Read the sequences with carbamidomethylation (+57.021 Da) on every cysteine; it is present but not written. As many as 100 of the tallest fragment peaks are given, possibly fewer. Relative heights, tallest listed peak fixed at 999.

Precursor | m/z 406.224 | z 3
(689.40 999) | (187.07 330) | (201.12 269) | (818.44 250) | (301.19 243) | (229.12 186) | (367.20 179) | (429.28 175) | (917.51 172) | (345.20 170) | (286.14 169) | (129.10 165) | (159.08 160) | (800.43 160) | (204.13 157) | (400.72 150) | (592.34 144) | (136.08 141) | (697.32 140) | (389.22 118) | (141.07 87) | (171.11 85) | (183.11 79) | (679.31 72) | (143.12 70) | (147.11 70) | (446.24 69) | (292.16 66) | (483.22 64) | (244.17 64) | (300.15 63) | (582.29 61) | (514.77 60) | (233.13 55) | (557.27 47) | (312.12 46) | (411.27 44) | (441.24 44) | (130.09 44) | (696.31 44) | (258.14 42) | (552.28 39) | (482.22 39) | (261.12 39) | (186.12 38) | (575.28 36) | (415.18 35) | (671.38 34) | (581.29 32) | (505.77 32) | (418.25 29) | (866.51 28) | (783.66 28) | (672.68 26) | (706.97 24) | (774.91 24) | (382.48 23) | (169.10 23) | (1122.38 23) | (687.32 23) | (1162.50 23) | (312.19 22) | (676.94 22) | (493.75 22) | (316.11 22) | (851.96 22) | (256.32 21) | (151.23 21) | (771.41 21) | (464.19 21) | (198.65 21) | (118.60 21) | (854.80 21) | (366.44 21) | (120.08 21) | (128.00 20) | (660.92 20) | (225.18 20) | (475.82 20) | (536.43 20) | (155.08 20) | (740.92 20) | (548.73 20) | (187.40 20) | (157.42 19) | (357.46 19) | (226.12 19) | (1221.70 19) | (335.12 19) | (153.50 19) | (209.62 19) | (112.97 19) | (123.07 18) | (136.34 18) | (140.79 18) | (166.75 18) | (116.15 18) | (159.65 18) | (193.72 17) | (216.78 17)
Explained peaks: [(147.11, "y1"), (244.17, "y2"), (301.19, "y3"), (429.28, "y4"), (592.34, "y5"), (689.40, "y6"), (345.20, "y6(2+)"), (818.44, "y7"), (917.51, "y8"), (552.28, "y10(2+)"), (171.11, "b2"), (300.15, "b3"), (129.10, "y1-H2O"), (130.09, "y1-NH3"), (411.27, "y4-H2O"), (800.43, "y7-H2O"), (400.72, "y7-H2O(2+)"), (514.77, "y9-H2O(2+)"), (143.12, "a2"), (155.08, "internal GP"), (159.08, "internal GE-CO"), (186.12, "internal KG"), (187.07, "internal GE"), (201.12, "internal EV-CO"), (229.12, "internal EV"), (233.13, "internal PY-CO"), (261.12, "internal PY"), (286.14, "internal GEV"), (292.16, "internal YK"), (389.22, "internal PYK"), (415.18, "internal GEVE"), (446.24, "internal PYKG"), (136.08, "immonium Y")]
Likeliest peptide: LGEVEPYKGPK (confidence 99%)
Monoisotopic mass: 1215.6499 Da
Explained intensity: 68%
Protein match: Cone cGMP-specific 3',5'-cyclic phosphodiesterase subunit alpha' (PDE6C, P51160)
Order not fixed by the main ion series: none

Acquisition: The analysed material came from Homo sapiens. Experimental condition: clinical group: histologically normal; time: adult; material: retina; extract: basic reversed-phase peptide fractionation; method: basic reversed-phase fractionation, LTQ Orbitrap Elite; fraction: 23. Digestion of the proteins employed trypsin. Ion dissociation was performed by HCD.